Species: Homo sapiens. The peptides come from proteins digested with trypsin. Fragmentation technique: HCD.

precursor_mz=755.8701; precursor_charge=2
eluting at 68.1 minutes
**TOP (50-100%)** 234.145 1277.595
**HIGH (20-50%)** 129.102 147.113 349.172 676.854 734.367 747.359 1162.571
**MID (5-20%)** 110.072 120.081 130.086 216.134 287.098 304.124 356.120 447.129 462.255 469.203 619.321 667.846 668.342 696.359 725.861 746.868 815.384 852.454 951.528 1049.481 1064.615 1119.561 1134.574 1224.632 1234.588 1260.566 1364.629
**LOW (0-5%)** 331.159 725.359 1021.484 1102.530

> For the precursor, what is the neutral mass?
1509.726 Da, found by subtracting 1.00728 from the m/z and multiplying the difference by 2.

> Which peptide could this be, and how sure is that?
(carb)-DQC(cam)LVRSFIDSK
Estimated confidence: secure, 99%
Runners-up: none

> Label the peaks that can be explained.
[(234.145, "y2"), (1277.595, "b10"), (676.854, "y11^2+"), (129.102, "y1-H2O"), (747.359, "precursor-NH3^2+"), (349.172, "y3"), (147.113, "y1"), (1162.571, "b9"), (216.134, "y2-H2O"), (852.454, "y7"), (130.086, "y1-NH3"), (1260.566, "b10-NH3"), (668.342, "y11-NH3^2+"), (1049.481, "b8"), (746.868, "precursor-H2O^2+"), (951.528, "y8"), (1134.574, "a9"), (447.129, "b3"), (1364.629, "b11"), (120.081, "immonium F"), (815.384, "b6"), (667.846, "y11-H2O^2+"), (1224.632, "y10"), (1064.615, "y9"), (462.255, "y4"), (696.359, "y6"), (287.098, "b2"), (1021.484, "a8"), (331.159, "y3-H2O")]

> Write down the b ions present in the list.
b2, b3, b6, b8, b9, b10 and b11.

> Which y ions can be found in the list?
y1, y2, y3, y4, y6, y7, y8, y9, y10 and y11.